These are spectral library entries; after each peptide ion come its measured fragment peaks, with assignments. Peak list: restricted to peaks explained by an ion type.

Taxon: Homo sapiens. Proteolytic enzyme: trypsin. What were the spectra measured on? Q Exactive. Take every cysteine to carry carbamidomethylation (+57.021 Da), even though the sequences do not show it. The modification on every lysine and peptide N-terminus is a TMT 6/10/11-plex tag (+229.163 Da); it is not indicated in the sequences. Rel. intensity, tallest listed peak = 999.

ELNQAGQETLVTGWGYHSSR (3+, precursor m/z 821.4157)
picco 101.071 int. 209 <immonium Q>, picco 110.071 int. 406 <immonium H>, picco 159.092 int. 219 <immonium W>, picco 175.119 int. 381 <y1>, picco 186.087 int. 216 <int GQ>, picco 225.098 int. 154 <int HS>, picco 230.170 int. 691 <tag ion>, picco 301.129 int. 145 <int YH>,
picco 331.218 int. 130 <a1>, picco 349.184 int. 219 <y3>, picco 358.151 int. 110 <int GYH>, picco 359.213 int. 604 <b1>, picco 469.215 int. 160 <y4-NH3>, picco 472.297 int. 529 <b2>, picco 486.242 int. 206 <y4>, picco 586.340 int. 853 <b3>,
picco 649.305 int. 123 <y5>, picco 706.327 int. 396 <y6>, picco 768.408 int. 141 <b5-NH3>, picco 785.435 int. 999 <b5>, picco 842.456 int. 715 <b6>, picco 892.405 int. 173 <y7>, picco 942.517 int. 119 <a7>, picco 949.428 int. 586 <y8>,
picco 970.514 int. 357 <b7>, picco 1033.448 int. 119 <y9-NH3>, picco 1050.474 int. 899 <y9>, picco 1099.557 int. 234 <b8>, picco 1149.544 int. 476 <y10>, picco 1182.594 int. 197 <b9-H2O>, picco 1200.605 int. 125 <b9>, picco 1262.627 int. 157 <y11>
How sure: confident, 99%

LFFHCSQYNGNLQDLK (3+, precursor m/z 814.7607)
picco 101.071 int. 76 <immonium Q>, picco 110.071 int. 745 <immonium H>, picco 120.081 int. 132 <immonium F>, picco 133.043 int. 140 <immonium C(cam)>, picco 136.076 int. 129 <immonium Y>, picco 172.072 int. 43 <int NG>, picco 216.098 int. 69 <int SQ>, picco 230.170 int. 999 <tag ion>,
picco 244.093 int. 41 <int QD>, picco 285.135 int. 47 <int FH>, picco 298.097 int. 59 <int HC>, picco 315.260 int. 133 <a1>, picco 343.254 int. 339 <b1>, picco 357.178 int. 46 <int LQD>, picco 376.276 int. 358 <y1>, picco 462.327 int. 90 <a2>,
picco 489.360 int. 337 <y2>, picco 490.322 int. 698 <b2>, picco 604.387 int. 174 <y3>, picco 609.396 int. 248 <a3>, picco 637.391 int. 922 <b3>, picco 715.420 int. 56 <y4-NH3>, picco 732.446 int. 101 <y4>, picco 746.450 int. 222 <a4>,
picco 774.451 int. 162 <b4>, picco 845.527 int. 38 <y5>, picco 906.486 int. 162 <a5>, picco 934.480 int. 123 <b5>, picco 1003.501 int. 46 <b6-H2O>, picco 1021.518 int. 44 <b6>
How sure: confident, 99%

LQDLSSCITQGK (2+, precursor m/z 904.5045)
picco 230.170 int. 999 <tag ion>, picco 315.260 int. 69 <a1>, picco 343.255 int. 134 <b1>, picco 376.276 int. 193 <y1>, picco 433.298 int. 99 <y2>, picco 471.313 int. 46 <b2>, picco 544.328 int. 21 <y3-NH3>, picco 558.346 int. 23 <a3>,
picco 561.355 int. 37 <y3>, picco 586.341 int. 244 <b3>, picco 662.404 int. 72 <y4>, picco 699.427 int. 38 <b4>, picco 786.461 int. 34 <b5>, picco 855.480 int. 30 <b6-H2O>, picco 873.488 int. 43 <b6>, picco 1005.530 int. 46 <y7-NH3>,
picco 1033.519 int. 26 <b7>
How sure: confident, 99%

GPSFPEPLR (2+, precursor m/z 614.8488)
picco 112.087 int. 53 <immonium R-NH3>, picco 120.081 int. 281 <immonium F>, picco 158.092 int. 197 <y1-NH3>, picco 175.119 int. 651 <y1>, picco 230.170 int. 999 <tag ion>, picco 271.176 int. 147 <y2-NH3>, picco 287.191 int. 128 <b1>, picco 368.229 int. 245 <y3-NH3>,
picco 385.256 int. 425 <y3>, picco 443.280 int. 105 <a3>, picco 471.276 int. 140 <b3>, picco 590.349 int. 241 <a4>, picco 611.351 int. 103 <y5>, picco 618.344 int. 574 <b4>, picco 816.445 int. 205 <a6>, picco 844.440 int. 457 <b6>,
picco 942.505 int. 142 <y8>
How sure: probable, 95%

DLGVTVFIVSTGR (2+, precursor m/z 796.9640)
picco 120.081 int. 428 <immonium F>, picco 175.119 int. 340 <y1>, picco 215.113 int. 51 <y2-NH3>, picco 230.170 int. 999 <tag ion>, picco 333.187 int. 48 <y3>, picco 345.197 int. 690 <b1>, picco 348.188 int. 48 <int TVF>, picco 357.213 int. 52 <int GVTV>,
picco 420.215 int. 49 <y4>, picco 430.288 int. 76 <a2>, picco 458.279 int. 163 <b2>, picco 515.301 int. 269 <b3>, picco 519.282 int. 44 <y5>, picco 586.373 int. 51 <a4>, picco 614.370 int. 153 <b4>, picco 697.404 int. 201 <b5-H2O>,
picco 715.418 int. 244 <b5>, picco 779.431 int. 94 <y7>, picco 814.490 int. 189 <b6>, picco 961.565 int. 260 <b7>, picco 979.557 int. 68 <y9>, picco 1074.640 int. 48 <b8>, picco 1135.638 int. 148 <y11>, picco 1248.720 int. 181 <y12>
How sure: confident, 99%